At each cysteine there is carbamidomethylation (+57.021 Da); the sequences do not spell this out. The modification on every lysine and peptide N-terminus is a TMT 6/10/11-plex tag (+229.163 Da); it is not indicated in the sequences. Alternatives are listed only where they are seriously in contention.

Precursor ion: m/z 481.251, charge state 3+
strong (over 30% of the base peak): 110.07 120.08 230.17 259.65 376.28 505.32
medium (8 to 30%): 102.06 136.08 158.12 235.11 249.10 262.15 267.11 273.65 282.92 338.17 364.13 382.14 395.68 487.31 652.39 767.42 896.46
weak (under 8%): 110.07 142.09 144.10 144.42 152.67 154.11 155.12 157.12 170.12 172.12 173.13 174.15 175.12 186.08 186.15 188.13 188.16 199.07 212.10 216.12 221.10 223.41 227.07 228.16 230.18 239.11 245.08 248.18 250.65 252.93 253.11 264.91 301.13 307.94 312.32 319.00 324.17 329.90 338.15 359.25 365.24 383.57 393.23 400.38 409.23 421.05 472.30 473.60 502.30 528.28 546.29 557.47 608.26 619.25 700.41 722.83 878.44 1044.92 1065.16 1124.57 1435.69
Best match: YH[Oxidation]EDFEK (leaning)
Assigned peaks:
102.06 imm(E)
110.07 imm(H)
120.08 imm(F)
136.08 imm(Y)
227.07 ED-H2O internal
230.17 whole tag
245.08 ED internal
273.65 b2 2+
338.17 b3 2+
359.25 y1-NH3
365.24 a1
376.28 y1
393.23 b1
395.68 b4 2+
487.31 y2-H2O
505.32 y2
528.28 b2-H2O
546.29 b2
652.39 y3
767.42 y4
878.44 y5-H2O
896.46 y5

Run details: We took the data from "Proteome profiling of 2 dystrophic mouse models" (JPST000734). The sample analysed here came from Mus musculus. The sample: strain: C57BL/6 background; material: tibialis anterior muscle; health: mixed: healthy and Duchenne muscular dystrophy models; time: 80 weeks of age; multiplexed genotypes: wild type, mdx, mdx52 (3 mice each); fraction: IEF fraction 65. The peptides come from proteins digested with trypsin. Acquisition details: instrument Q Exactive, fragmentation HCD.